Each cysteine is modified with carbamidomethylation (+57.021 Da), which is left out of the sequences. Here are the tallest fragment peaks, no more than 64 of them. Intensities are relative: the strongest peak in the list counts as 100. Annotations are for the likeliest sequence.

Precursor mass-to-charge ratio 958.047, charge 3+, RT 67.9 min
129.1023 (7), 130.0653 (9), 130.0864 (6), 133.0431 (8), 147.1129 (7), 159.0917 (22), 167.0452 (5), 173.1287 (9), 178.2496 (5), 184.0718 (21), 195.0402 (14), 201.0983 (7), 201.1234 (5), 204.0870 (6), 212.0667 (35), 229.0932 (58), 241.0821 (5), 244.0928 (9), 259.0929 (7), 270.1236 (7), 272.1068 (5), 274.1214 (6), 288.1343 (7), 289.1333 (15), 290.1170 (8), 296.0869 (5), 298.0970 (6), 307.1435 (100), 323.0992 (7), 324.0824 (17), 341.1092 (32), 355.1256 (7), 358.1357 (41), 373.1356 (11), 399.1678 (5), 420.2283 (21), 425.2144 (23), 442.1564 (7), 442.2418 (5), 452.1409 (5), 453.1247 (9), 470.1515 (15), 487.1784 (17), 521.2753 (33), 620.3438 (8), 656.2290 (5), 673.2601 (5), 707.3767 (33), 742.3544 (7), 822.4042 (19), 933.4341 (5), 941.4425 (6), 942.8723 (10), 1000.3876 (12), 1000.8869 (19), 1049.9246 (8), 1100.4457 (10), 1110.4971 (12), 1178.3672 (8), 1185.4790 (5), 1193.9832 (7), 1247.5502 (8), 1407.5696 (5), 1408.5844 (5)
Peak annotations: 129.1023 y1-H2O | 130.0864 y1-NH3 | 133.0431 Imm-C(cam) | 147.1129 y1 | 159.0917 Imm-W | 173.1287 int(TV-CO) | 201.0983 a2 | 201.1234 int(TV) | 212.0667 b2-NH3 | 229.0932 b2 | 241.0821 int(EE-H2O) | 244.0928 int(NE) | 259.0929 int(EE) | 270.1236 int(WT-H2O) | 274.1214 int(IC) | 288.1343 int(WT) | 289.1333 y2-H2O | 290.1170 y2-NH3 | 298.0970 int(CH) | 307.1435 y2 | 341.1092 b3-NH3 | 355.1256 int(NEE-H2O) | 358.1357 b3 | 373.1356 int(NEE) | 420.2283 y3 | 470.1515 b4-NH3 | 487.1784 b4 | 521.2753 y4 | 620.3438 y5 | 656.2290 b5-NH3 | 673.2601 b5 | 707.3767 y6 | 822.4042 y7 | 933.4341 y8-NH3 | 942.8723 y15++ | 1000.3876 y16++ | 1000.8869 y16++ 13C | 1049.9246 y17++ | 1100.4457 y18++ | 1110.4971 y9 | 1247.5502 y10
Top hit: NNEEWTVDSCTECHCQN(+0.98)SVTICK 99%
Formula: C113H174N34O46S4 | Share of listed intensity explained: 78% | Cleavages seen: 16 of 22 | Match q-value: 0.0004 | From protein: Thrombospondin-1 (THBS1, P07996) | Species: Homo sapiens

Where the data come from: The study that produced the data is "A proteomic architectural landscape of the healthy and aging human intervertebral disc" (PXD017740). The sample analysed here came from Homo sapiens. For digestion, trypsin was used. Which instrument and fragmentation? Orbitrap Fusion Lumos and HCD.